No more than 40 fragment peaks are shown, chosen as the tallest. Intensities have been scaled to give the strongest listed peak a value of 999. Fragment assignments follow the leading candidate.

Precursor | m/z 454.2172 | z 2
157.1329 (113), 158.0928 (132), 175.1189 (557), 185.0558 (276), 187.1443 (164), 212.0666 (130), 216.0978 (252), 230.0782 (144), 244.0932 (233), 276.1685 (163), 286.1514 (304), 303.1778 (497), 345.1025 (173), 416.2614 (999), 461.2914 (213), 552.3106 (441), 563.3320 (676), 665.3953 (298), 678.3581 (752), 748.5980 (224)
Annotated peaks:
175.1189,y1
303.1778,y2
416.2614,y3
563.3320,y4
678.3581,y5
230.0782,b2
345.1025,b3
158.0928,y1-NH3
286.1514,y2-NH3
212.0666,b2-H2O
Proposed peptides:
1) DNDFIQR (prob. 99%)
Modified residues: none
Chemical formula: C38H58N12O14
Theoretical neutral mass: 906.4195 Da
Error: +0.3 ppm
Matched intensity: 65%
Bond coverage: 5 of 6
Observed mass: 906.420 Da
Stretches of unproven order: D1-N2

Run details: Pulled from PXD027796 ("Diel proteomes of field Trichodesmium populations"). Conditions of this sample: organism: Trichodesmium; material: colonies of mixed morphology; setting: open ocean surface, subtropical Atlantic; extract: SDS protein extract, tryptic digest. Proteolytic enzyme: trypsin. The instrument used was Q Exactive HF.